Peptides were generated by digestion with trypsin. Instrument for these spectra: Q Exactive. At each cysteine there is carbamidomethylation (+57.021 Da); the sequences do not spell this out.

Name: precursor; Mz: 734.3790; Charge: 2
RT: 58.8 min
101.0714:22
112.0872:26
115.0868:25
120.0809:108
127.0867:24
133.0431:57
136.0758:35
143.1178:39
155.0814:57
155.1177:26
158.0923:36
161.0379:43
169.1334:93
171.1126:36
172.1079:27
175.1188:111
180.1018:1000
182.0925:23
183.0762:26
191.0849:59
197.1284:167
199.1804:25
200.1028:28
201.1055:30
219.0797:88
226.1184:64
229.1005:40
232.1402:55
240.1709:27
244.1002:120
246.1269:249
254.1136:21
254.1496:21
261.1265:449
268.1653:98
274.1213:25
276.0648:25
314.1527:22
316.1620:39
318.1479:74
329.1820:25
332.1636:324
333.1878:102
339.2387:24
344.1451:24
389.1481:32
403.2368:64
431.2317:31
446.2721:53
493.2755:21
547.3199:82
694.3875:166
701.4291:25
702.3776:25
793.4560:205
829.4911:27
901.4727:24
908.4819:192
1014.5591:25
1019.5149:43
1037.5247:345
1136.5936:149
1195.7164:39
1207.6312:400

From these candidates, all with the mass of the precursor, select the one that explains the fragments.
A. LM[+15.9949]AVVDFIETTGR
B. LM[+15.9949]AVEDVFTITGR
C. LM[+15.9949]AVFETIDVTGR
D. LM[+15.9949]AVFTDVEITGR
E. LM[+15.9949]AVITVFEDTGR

B; LM[+15.9949]AVEDVFTITGR.

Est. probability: 99%
Ion assignments:
- immonium R-NH3, 112.09
- immonium F, 120.08
- int AV-CO, 143.12
- y1-NH3, 158.09
- int AV, 171.11
- y1, 175.12
- int M[+15.9949]A-CO, 191.08
- b2-CH4SO, 197.13
- int M[+15.9949]A, 219.08
- y2, 232.14
- b2, 261.13
- b3-CH4SO, 268.17
- b3-H2O, 314.15
- y3-NH3, 316.16
- int M[+15.9949]AV, 318.15
- b3, 332.16
- y3, 333.19
- int VED, 344.15
- a4, 403.24
- b4, 431.23
- y4, 446.27
- y5, 547.32
- y6, 694.39
- parent-CH4SO++, 702.38
- y7, 793.46
- y8, 908.48
- y9-H2O, 1019.51
- y9, 1037.52
- y10, 1136.59
- y11, 1207.63